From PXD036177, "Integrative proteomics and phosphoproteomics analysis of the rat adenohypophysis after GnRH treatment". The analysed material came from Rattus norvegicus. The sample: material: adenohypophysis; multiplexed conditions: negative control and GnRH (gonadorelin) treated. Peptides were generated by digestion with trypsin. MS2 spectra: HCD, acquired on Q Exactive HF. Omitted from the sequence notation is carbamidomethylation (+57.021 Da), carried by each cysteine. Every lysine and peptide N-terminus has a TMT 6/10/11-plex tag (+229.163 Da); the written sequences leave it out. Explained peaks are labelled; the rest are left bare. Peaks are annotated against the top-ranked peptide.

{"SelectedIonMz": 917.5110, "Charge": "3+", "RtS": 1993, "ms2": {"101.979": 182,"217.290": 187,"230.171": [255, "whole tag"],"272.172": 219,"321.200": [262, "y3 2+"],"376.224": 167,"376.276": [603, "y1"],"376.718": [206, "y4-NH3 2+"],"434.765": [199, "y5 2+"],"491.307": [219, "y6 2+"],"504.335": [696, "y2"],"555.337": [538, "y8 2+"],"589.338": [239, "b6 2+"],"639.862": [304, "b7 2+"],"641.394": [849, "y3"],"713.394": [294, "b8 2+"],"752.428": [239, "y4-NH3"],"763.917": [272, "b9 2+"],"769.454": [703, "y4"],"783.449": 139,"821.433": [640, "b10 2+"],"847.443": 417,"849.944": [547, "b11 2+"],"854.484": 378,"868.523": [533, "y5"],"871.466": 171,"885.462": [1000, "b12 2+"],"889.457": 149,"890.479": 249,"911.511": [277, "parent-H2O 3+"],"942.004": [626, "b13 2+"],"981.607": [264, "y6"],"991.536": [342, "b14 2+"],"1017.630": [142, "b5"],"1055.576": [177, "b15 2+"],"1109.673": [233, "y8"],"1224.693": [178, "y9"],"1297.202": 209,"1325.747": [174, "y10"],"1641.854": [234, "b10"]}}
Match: KTETVCTFTDGALVQHQK
Estimated confidence: 99%
Modified residues: only the fixed ones; Molecular formula: C112[13C]12H203N28[15N]3O36S; Precursor mass error: +2.6 ppm; Intensity explained: 82%; Bond coverage: 13 of 17; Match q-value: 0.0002; Precursor neutral mass: 2749.511 Da